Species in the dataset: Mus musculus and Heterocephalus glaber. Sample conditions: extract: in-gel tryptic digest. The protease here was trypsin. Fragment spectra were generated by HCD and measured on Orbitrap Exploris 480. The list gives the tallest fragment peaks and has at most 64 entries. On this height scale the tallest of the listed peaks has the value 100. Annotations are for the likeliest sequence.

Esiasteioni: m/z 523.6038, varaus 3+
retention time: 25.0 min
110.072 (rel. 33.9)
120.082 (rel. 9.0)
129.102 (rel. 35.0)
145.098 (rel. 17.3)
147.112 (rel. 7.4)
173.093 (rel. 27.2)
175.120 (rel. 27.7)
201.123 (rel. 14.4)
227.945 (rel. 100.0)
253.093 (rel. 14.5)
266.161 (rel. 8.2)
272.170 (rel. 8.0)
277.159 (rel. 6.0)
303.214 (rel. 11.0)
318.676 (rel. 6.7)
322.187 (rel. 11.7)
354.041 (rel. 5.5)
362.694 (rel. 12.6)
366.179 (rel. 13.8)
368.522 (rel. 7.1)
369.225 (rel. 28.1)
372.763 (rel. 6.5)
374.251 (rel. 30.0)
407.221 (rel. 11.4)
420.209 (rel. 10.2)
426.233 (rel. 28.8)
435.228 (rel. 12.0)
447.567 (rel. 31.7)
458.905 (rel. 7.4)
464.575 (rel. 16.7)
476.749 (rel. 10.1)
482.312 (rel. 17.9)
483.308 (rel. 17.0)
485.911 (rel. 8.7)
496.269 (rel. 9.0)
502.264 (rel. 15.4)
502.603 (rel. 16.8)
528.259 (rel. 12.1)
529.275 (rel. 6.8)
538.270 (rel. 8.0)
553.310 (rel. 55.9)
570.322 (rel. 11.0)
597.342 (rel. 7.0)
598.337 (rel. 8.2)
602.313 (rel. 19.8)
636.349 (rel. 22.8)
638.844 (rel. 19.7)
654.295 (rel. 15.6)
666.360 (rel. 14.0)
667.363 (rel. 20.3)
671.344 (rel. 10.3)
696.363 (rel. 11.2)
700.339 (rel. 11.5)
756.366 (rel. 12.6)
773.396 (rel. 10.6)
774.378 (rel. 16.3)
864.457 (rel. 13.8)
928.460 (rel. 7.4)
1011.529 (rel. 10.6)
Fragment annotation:
y1 +R	175.12
y2 +K	303.21
y3 +A	374.25
y5 +M(diox)Y	700.34
y6(2+) +L	407.22
y7 +D	928.46
y8(2+) +F	538.27
y9(2+) +K	602.31
y10(3+) +H	447.57
y11(3+) +D	485.91
b3 +LDH	366.18
b6 +KFD	756.37
b7(2+) +L	435.23
a2	201.12
int DHKF	528.26
imm H	110.07
imm F	120.08
Call: LDHKFDLM(diox)YAKR
Estimated confidence: fairly confident, 90%
Modified residues: dioxidation on M8; Elemental formula: C70H109N19O20S; Explained intensity: 28%; Bonds covered: 10 of 11; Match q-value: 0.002; Neutral mass: 1567.790 Da; Order not fixed by the main ion series: M8-Y9